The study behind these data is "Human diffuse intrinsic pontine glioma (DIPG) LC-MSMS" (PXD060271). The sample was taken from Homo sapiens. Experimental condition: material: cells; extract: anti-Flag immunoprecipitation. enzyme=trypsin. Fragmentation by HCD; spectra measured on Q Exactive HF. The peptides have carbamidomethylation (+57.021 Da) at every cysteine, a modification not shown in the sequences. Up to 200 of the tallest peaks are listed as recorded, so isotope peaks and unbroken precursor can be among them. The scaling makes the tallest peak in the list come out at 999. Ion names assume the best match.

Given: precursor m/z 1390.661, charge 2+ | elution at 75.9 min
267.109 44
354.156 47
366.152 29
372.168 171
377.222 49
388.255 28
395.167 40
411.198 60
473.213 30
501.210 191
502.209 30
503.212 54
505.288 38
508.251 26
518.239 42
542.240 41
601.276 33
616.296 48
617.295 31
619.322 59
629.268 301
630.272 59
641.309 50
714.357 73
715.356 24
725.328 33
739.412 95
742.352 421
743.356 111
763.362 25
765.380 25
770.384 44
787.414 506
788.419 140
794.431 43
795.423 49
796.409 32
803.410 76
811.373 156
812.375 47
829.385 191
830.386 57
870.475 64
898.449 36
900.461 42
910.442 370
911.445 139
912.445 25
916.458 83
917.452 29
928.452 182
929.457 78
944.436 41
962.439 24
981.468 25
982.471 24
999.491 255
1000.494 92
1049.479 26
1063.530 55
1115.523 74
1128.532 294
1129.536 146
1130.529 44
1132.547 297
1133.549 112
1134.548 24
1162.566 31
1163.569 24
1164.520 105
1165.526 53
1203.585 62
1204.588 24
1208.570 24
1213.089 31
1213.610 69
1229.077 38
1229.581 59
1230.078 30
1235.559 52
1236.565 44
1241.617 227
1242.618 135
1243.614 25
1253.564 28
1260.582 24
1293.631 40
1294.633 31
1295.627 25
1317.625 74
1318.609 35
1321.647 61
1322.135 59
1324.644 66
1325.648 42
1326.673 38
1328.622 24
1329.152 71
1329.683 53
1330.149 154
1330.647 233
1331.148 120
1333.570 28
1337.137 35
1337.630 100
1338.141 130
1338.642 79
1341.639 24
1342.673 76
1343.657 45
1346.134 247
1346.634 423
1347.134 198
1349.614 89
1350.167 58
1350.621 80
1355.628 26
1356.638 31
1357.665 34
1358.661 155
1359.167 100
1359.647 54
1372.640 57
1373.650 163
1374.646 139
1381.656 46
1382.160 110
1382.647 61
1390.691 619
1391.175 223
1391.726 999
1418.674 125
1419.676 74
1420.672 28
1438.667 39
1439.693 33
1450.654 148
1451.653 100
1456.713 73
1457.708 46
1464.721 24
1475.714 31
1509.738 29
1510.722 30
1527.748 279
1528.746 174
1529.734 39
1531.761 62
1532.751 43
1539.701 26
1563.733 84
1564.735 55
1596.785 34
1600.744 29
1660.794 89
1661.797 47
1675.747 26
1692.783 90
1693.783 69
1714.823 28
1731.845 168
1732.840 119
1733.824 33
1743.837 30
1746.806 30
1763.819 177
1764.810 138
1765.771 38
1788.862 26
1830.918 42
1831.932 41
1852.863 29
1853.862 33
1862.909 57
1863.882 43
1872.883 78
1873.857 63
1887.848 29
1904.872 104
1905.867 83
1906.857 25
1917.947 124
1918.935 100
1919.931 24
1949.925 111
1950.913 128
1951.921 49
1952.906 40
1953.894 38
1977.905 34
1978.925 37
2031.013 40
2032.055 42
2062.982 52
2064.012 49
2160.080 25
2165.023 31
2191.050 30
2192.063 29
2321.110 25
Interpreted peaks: 1346.63 (y23-H2O^2 isotope), 742.35 (b6), 910.44 (b8-H2O), 629.27 (b5), 1128.53 (b10), 1527.75 (b14), 999.49 (b9), 1346.13 (y23-H2O^2), 1241.62 (b11), 1347.13 (y23-H2O^2 2nd isotope), 501.21 (b4), 829.39 (b7), 928.45 (b8), 1763.82 (y15-H2O), 1528.75 (b14 isotope), 372.17 (b3), 811.37 (b7-H2O), 1129.54 (b10 isotope), 911.45 (b8-H2O isotope), 1764.81 (y15-H2O isotope), 1242.62 (b11 isotope), 743.36 (b6 isotope), 1382.16 (precursor-H2O^2 isotope), 1000.49 (b9 isotope), 929.46 (b8 isotope), 1342.67 (b12), 803.41 (y7), 714.36 (a6), 1456.71 (b13), 1324.64 (b12-H2O), 619.32 (y5), 630.27 (b5 isotope), 830.39 (b7 isotope), 1235.56 (y10-H2O), 377.22 (y3), 812.38 (b7-H2O isotope), 354.16 (b3-H2O), 1457.71 (b13 isotope), 1381.66 (precursor-H2O^2), 1236.57 (y10-H2O isotope), 267.11 (int(HE)), 1325.65 (b12-H2O isotope), 900.46 (a8), 395.17 (int(HEQ)), 1978.93 (b17 isotope), 1977.91 (b17), 725.33 (b6-NH3), 1853.86 (y16 isotope), 601.28 (a5), 1439.69 (b13-NH3), 1510.72 (b14-NH3), 502.21 (b4 isotope), 473.21 (a4), 1852.86 (y16), 1509.74 (b14-H2O), 1253.56 (y10), 1539.70 (y13), 508.25 (int(HEQL)), 912.45 (b8-H2O 2nd isotope), 1243.61 (b11 2nd isotope), 715.36 (a6 isotope)
Top hit: AYHEQLSVAEITNACFE(me)P(ox)ANQMVK
Confidence: 0.75
Could also be: AYHEQLSVAEITNACFE(me)PANQM(ox)VK - 0.15